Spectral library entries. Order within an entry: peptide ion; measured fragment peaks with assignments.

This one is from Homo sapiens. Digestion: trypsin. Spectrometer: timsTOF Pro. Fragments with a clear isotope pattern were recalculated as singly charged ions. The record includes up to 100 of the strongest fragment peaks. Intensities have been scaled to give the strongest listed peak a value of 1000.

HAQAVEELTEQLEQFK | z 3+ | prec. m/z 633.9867
    295.1847|118
    300.1645|150
    301.1693|187
    383.6796|225
    396.1723|214
    397.2161|157
    404.2267|164 y3-H2O
    409.2014|170
    427.2776|216
    444.2182|227
    452.2327|146 y7-H2O++
    461.2399|238 y7++
    481.2315|201 b9-H2O++
    482.2184|216
    490.2411|273 b9++
    491.2477|397
    507.2626|756 b5
    543.3090|323
    545.7618|451 b10-H2O++
    551.2813|237 y4
    553.2932|320
    557.2427|196
    565.2357|168
    589.2793|250
    610.7718|255
    618.8510|192
    618.9849|177
    628.9869|220
    636.3104|192 b6
    666.3467|124
    675.3391|168 b12++
    679.8484|138
    694.3446|116
    699.3139|109
    735.3079|135
    736.3472|183
    741.3566|188
    757.3884|202
    765.3577|715 b7
    767.3599|199
    774.4461|286
    775.3987|207 y6-NH3
    779.9900|268
    792.4278|1000 y6
    804.4387|394
    823.3892|187
    849.3964|122
    851.9501|174
    852.9173|298
    878.4422|766 b8
    903.4376|155
    909.2957|57
    912.9899|140
    916.3705|63
    921.4692|875 y7
    937.4734|120
    944.3397|339
    961.4879|281 b9-H2O
    979.4874|340 b9
    988.5870|140
    989.4882|128
    995.5635|116
    1004.5157|142 y8-H2O
    1005.4995|94 y8-NH3
    1022.5179|677 y8
    1023.5385|137
    1096.5192|89
    1125.1351|20
    1126.5535|102
    1195.6007|28
    1236.6001|100 b11
    1349.6677|122 b12
    1380.7245|59
    1673.7729|266
    1881.9530|443
    1986.9807|547
    2577.2776|176
Conf.: almost certain